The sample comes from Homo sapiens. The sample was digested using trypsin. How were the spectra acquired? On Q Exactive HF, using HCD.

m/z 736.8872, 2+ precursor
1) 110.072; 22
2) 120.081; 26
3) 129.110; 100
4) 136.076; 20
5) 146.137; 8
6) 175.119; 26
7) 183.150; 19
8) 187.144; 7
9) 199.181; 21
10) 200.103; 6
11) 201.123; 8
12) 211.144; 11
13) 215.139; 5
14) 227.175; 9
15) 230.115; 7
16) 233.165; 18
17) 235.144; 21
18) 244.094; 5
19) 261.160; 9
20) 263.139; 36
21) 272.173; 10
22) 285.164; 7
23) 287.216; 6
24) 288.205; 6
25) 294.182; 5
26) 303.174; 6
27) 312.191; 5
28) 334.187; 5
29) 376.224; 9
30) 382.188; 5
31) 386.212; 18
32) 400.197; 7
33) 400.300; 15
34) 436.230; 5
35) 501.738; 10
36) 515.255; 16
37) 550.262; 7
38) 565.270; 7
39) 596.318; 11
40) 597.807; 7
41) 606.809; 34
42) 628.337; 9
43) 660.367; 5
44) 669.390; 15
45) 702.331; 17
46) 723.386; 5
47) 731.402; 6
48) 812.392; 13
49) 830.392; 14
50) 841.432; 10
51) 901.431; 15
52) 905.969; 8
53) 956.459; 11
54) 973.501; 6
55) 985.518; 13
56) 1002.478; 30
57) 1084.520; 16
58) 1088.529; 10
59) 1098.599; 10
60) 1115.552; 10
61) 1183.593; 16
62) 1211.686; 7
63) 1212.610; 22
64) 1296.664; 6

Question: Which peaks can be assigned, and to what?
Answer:
- 175.119: y1 +R
- 436.230: y3 +NF
- 565.270: y4 +E
- 702.331: y5 +H
- 830.392: y6 +Q
- 901.431: y7 +A
- 1002.478: y8 +T
- 501.738: y8²⁺
- 1115.552: y9 +L
- 1212.610: y10 +P
- 606.809: y10²⁺
- 261.160: b2 +LF
- 597.807: y10-H2O²⁺
- 233.165: a2
- 294.182: internal PLT-H2O
- 312.191: internal PLT
- 110.072: immonium H
- 120.081: immonium F

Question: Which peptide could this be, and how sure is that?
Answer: LFPLTAQHENFR, 0.99

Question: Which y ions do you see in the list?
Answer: y1, y3, y4, y5, y6, y7, y8, y9 and y10.

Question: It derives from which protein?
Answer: Ubiquitin carboxyl-terminal hydrolase isozyme L1 (UCHL1, P09936), residues 52 to 63.

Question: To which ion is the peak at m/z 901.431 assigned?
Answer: Identity of m/z 901.431: y7 - the last 7 residues (AQHENFR), charge 1+.